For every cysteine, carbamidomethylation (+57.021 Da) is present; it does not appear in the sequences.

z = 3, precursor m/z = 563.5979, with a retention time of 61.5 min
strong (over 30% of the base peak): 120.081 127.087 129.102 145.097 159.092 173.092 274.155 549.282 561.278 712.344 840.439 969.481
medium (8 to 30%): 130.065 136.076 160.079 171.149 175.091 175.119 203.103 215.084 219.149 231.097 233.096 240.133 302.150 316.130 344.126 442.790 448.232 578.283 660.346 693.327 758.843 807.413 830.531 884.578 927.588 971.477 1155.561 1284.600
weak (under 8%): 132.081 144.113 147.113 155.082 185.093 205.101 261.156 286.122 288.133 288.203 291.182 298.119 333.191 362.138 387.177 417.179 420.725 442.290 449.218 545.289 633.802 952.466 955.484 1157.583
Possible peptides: {"TAMTEWEKYTCLR": "99%"}
Modifications: only the fixed ones
Chemical formula: C73H113N19O23S2
Calculated monoisotopic mass: 1687.7698 Da
Precursor mass error: +1.2 ppm
Share of listed intensity explained: 58%
Bond coverage: 11 of 12
Protein match: Metalloendopeptidase (DPMN_132826, A0A9D4FVU7)
Position in protein: 155-167
Peaks accounted for:
ion	m/z
imm Y	136.076
a(2)	145.097
b(2)-H2O	155.082
imm W	159.092
b(2)	173.092
y(1)	175.119
internal TE-CO	203.103
internal MT-CO	205.101
internal MT-H2O	215.084
internal TE	231.097
internal MT	233.096
b(3)-H2O	286.122
internal EW-CO	288.133
y(2)	288.203
internal EW-H2O	298.119
internal EW	316.130
internal MTE-H2O	344.126
internal MTE	362.138
internal TEW	417.179
y(6)^2	420.725
y(3)	448.232
y(4)	549.282
y(8)^2	578.283
y(9)-H2O^2	633.802
y(10)^2	693.327
y(5)	712.344
y(11)^2	758.843
y(6)	840.439
y(7)	969.481
y(8)	1155.561
y(9)	1284.600

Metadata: The specimen is from Dreissena polymorpha. Digested with trypsin. Data acquired on Q Exactive HF.